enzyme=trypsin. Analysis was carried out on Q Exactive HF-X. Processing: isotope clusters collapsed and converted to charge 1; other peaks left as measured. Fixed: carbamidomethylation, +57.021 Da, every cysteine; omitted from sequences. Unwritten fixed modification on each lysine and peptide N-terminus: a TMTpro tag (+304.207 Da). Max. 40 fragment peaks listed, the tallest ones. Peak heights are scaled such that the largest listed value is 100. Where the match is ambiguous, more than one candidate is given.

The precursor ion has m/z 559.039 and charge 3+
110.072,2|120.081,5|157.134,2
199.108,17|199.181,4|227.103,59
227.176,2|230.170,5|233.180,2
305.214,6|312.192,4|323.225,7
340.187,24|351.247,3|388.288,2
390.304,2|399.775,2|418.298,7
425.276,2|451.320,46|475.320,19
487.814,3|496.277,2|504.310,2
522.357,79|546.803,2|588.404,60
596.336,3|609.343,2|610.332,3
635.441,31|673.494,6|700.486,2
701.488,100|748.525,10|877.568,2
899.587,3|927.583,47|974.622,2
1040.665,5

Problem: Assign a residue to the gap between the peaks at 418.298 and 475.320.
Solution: The spacing comes out at 57.022. That corresponds to glycine (G), residue mass 57.021.

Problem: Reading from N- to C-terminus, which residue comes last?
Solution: K (lysine).

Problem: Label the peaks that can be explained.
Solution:
451.320,y1 +K
522.357,y2 +A
635.441,y3 +L
748.525,y4 +L
877.568,y5 +E
974.622,y6 +P
487.814,y6^2
418.298,b1 +L
475.320,b2 +G
588.404,b3 +L
701.488,b4 +L
927.583,b6 +PE
1040.665,b7 +L
390.304,a1
673.494,a4
899.587,a6
199.108,PE-CO internal
199.181,LL-CO internal
227.103,PE internal
227.176,LL internal
340.187,LPE internal
305.214,tag ion

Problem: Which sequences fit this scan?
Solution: LGLLPELLAK [99%]

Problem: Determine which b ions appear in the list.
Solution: b1, b2, b3, b4, b6 and b7.

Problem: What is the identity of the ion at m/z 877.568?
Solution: The peak at m/z 877.568 is y5: the last 5 residues (ELLAK), charge 1+.